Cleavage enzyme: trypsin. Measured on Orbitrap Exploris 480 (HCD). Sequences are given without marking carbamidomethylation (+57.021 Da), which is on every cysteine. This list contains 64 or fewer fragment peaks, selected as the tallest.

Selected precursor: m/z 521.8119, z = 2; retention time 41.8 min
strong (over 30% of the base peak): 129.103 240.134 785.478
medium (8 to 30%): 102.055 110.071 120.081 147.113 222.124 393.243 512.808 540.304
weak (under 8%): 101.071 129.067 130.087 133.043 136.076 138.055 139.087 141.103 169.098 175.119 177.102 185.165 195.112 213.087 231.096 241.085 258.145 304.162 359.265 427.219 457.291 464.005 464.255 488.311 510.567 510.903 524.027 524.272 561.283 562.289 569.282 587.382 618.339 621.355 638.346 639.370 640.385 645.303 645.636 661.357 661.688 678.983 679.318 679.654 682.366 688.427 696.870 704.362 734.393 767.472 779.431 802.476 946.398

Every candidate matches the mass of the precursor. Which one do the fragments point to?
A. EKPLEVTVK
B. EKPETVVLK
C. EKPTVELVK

EKPTVELVK, listed as C.

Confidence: 99%
Assignments: a1 at 102.055 | y1-H2O at 129.103 | y1-NH3 at 130.087 | y1 at 147.113 | b2-H2O at 240.134 | b2 at 258.145 | y3 at 359.265 | y7 2+ at 393.243 | int(PTVE) at 427.219 | y8 2+ at 457.291 | y4 at 488.311 | p-H2O 2+ at 512.808 | int(PTVEL) at 540.304 | y5 at 587.382 | int(PTVELV) at 639.370 | y6 at 688.427 | y7-H2O at 767.472 | b7-H2O at 779.431 | y7 at 785.478